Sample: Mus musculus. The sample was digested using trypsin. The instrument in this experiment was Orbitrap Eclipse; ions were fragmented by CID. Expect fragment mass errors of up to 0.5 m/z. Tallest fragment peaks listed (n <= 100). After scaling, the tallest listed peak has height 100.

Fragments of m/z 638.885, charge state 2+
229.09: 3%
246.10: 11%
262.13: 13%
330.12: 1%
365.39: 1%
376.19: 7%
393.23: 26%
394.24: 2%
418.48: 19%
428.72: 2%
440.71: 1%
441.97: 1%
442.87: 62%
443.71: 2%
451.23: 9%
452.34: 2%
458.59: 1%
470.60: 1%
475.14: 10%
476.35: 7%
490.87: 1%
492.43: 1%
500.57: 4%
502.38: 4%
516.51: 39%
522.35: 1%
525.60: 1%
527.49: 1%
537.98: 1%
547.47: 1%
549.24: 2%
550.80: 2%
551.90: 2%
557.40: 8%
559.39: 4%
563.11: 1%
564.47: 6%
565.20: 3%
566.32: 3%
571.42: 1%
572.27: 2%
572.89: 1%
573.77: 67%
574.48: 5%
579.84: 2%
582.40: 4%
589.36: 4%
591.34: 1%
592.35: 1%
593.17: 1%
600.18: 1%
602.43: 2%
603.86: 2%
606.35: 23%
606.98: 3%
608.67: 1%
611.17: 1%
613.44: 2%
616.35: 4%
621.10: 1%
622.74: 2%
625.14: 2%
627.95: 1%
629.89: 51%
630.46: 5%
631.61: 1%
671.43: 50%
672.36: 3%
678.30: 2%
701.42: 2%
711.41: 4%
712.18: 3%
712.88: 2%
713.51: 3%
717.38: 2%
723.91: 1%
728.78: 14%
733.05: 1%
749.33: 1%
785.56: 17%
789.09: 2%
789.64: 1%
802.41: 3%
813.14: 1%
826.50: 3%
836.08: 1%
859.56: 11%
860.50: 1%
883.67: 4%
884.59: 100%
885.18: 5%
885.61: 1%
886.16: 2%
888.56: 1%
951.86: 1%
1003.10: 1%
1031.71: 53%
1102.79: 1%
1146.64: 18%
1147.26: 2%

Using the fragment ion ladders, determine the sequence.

Since the precursor at m/z 638.885 has charge 2+, its neutral mass is 1275.755 Da.

Reading from the C-terminal end, the y series starts at water plus a proton (19.018):
y2 246.10: +227.08 = perhaps A + R, or L/I + N, or Q + V (order unknown)
y3 393.23: +147.13 = F
y ion 606.35: +213.12 = perhaps G + R, or N + V (order unknown)
y ion 802.41: +196.06 = perhaps P + V (order unknown)
y ion 859.56: +57.15 = G
Final y -> MH+: 417.20 = L/I with the terminal +304.21

Stepping through the b ions from the N-terminus, beginning from a proton (1.007):
b1 418.48: +417.47 = L/I with the terminal +304.21
b ion 671.43: +252.95 = perhaps P + R (order unknown)
b ion 785.56: +114.13 = tentatively N, or G + G
b ion 884.59: +99.03 = V
b ion 1031.71: +147.12 = F
Gap between the last b ion and the whole peptide (MH+, less water): 227.04 = perhaps A + R, or L/I + N, or Q + V (order unknown)

Reading, N- to C-terminus: [TMTpro]-LG(196.06 Da)(114.13 Da)VF(227.08 Da) (unresolved stretches are given as masses). I and L are not distinguished.

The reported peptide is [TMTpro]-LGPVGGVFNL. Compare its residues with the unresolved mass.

PV accounts for the 196.06 gap (calc. 196.121).
GG accounts for the 114.13 gap (calc. 114.043).
NL accounts for the 227.08 gap (calc. 227.127).
Peptide mass: 1275.751 Da (calculated).

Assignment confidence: almost certain
Peaks accounted for: 229.09 y2-NH3; 246.10 y2; 376.19 y3-NH3; 393.23 y3; 394.24 y3 iso1; 418.48 b1; 589.36 y6-NH3; 606.35 y6; 629.89 precursor-H2O^2; 671.43 b4; 672.36 b4 iso1; 785.56 b6; 802.41 y8; 859.56 y9; 860.50 y9 iso1; 884.59 b7; 1031.71 b8